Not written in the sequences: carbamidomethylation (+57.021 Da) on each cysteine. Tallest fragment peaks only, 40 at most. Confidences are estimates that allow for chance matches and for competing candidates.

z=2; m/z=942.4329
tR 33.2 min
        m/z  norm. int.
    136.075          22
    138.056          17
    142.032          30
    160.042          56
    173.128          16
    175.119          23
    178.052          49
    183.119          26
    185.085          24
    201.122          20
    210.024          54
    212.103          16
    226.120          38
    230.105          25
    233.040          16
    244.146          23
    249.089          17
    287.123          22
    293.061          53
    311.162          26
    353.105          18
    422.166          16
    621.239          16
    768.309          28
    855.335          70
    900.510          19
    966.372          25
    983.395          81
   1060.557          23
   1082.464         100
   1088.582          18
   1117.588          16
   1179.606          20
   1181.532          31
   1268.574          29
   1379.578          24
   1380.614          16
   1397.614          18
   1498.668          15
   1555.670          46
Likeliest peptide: VTQGTT(fo)SVVQSFNRGDC - likely; alternatively VTQGTTS(fo)VVQSFNRGDC - unlikely
Marked peaks, taking the likeliest candidate: a2 173.128; b2 201.122; y5 621.239; y6 768.309; y7 855.335; y8-NH3 966.372; y8 983.395; y9 1082.464; y10 1181.532; y11 1268.574; y12-H2O 1379.578; y12 1397.614; y13 1498.668; y14 1555.670

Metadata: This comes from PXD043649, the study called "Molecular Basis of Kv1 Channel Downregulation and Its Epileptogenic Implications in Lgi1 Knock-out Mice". Sample: Mus musculus. Brain homogenate, CHAPS-solubilised, anti-Kv1.2 immunoprecipitation; proteins stacked in gel, reduced, alkylated, trypsin/LysC digested; nanoLC (Ultimate 3000) on Q Exactive. Recorded for this sample: extract: anti-Kv1.2 immunoprecipitate (CHAPS-solubilised). The peptides result from digestion with trypsin. The instrument used was Q Exactive.